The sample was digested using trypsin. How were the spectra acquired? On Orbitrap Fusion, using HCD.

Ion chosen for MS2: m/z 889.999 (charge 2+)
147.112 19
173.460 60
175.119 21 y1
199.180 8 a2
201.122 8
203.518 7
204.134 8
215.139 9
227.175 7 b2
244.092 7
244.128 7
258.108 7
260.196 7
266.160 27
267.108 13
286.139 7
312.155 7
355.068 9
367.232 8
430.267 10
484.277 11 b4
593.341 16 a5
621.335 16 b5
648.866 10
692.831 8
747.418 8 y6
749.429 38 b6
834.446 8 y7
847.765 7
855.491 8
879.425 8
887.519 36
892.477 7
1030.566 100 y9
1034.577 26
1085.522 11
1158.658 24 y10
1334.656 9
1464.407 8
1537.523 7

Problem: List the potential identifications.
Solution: {"LIQEHKPVSPLFNTR": "99%"}

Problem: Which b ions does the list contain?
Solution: b2, b4, b5 and b6.

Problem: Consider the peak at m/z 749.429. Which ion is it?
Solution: That peak, m/z 749.429, is b6: the first 6 residues (LIQEHK), charge 1+.

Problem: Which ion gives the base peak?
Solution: Ion y9 is the peak at m/z 1030.566: the last 9 residues (PVSPLFNTR), charge 1+.